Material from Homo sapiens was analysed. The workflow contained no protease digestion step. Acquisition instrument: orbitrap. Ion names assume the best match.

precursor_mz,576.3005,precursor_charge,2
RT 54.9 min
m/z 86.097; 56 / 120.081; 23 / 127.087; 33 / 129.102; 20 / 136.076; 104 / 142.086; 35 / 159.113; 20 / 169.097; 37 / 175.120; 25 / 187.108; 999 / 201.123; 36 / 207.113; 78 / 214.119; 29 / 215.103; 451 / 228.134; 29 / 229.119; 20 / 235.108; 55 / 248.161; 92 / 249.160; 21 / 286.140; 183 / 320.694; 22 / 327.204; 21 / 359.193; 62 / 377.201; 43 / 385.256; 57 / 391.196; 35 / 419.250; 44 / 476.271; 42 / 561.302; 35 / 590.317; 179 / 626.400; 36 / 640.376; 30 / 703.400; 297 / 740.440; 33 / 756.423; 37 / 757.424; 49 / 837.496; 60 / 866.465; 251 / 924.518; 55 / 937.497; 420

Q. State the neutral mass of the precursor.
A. 1150.586 Da [(m/z − 1.00728) × 2].

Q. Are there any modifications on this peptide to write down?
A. No.

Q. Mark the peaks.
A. 187.11 -> a2; 215.10 -> b2; 937.50 -> y8; 703.40 -> y6; 866.47 -> y7; 286.14 -> b3; 590.32 -> y5; 136.08 -> imm Y; 248.16 -> y2; 207.11 -> internal AY-CO; 359.19 -> y3-H2O; 86.10 -> imm L/I; 235.11 -> internal AY; 377.20 -> y3; 476.27 -> y4; 201.12 -> internal VE-CO; 391.20 -> internal YIN; 228.13 -> internal IN; 214.12 -> internal NV; 327.20 -> internal INV; 229.12 -> internal VE; 129.10 -> y1-H2O

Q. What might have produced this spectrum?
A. DVAYINVETK
Probability: 99%

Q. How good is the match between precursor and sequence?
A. Taking 576.3008 as the calculated m/z, the error equals -0.5 ppm.